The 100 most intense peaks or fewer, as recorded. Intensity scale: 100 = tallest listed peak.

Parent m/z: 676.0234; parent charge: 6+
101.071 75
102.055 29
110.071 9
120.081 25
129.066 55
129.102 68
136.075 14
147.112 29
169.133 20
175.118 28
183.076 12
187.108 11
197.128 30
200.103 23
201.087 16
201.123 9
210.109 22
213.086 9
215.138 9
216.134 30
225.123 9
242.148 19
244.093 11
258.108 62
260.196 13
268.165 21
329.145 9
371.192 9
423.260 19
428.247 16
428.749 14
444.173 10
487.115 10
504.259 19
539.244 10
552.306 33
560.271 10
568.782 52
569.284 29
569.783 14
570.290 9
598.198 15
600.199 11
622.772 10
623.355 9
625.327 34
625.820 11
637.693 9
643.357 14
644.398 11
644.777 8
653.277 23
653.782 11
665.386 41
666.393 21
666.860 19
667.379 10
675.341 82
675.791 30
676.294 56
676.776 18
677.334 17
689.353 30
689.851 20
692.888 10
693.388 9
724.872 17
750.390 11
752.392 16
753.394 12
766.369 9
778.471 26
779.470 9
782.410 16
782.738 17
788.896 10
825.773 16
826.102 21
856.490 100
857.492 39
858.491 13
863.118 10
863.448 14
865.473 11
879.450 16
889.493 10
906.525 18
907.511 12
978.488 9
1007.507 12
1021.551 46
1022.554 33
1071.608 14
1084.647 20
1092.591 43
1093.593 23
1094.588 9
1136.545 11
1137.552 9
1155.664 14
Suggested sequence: no confident match
Observed mass: 4050.097 Da

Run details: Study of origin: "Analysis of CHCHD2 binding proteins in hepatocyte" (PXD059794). The sample was sourced from Mus musculus. Sample details: material: primary hepatocytes; genotype: overexpression of human CHCHD2 (adenovirus); extract: co-immunoprecipitation eluate. The peptides result from digestion with trypsin. Instrument: Q Exactive HF.